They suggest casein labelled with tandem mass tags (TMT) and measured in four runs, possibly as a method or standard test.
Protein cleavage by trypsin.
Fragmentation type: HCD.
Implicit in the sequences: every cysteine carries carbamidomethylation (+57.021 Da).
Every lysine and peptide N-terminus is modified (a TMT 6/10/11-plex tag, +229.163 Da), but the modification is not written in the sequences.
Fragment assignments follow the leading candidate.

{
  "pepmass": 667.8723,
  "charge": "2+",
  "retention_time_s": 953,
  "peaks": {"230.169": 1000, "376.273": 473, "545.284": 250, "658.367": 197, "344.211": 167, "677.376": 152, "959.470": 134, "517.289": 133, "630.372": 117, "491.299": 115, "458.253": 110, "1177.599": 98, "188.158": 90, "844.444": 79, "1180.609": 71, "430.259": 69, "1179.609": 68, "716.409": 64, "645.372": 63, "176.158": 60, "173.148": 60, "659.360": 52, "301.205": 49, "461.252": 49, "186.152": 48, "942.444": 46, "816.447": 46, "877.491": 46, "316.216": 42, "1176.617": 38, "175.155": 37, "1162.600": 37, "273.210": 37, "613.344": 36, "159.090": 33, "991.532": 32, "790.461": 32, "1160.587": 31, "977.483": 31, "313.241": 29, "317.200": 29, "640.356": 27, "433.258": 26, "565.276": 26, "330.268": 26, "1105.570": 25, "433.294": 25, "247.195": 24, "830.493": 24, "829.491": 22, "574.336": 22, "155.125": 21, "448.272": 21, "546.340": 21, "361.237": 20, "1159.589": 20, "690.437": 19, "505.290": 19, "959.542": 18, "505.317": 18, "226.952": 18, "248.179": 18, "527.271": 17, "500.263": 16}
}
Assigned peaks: 159.090 -> imm. W | 230.169 -> cleaved tag | 316.216 -> a(1) | 344.211 -> b(1) | 376.273 -> y(1) | 430.259 -> a(2) | 458.253 -> b(2) | 491.299 -> y(2) | 517.289 -> a(3) | 527.271 -> b(3)-H2O | 545.284 -> b(3) | 630.372 -> a(4) | 640.356 -> b(4)-H2O | 658.367 -> b(4) | 659.360 -> precursor-NH3(2+) | 677.376 -> y(3) | 790.461 -> y(4) | 816.447 -> a(5) | 844.444 -> b(5) | 877.491 -> y(5) | 942.444 -> b(6)-NH3 | 959.470 -> b(6) | 991.532 -> y(6)
Candidate: NNSLWDK (almost certain)
Monoisotopic mass: 1333.7396 Da; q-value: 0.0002; Precursor neutral mass: 1333.730 Da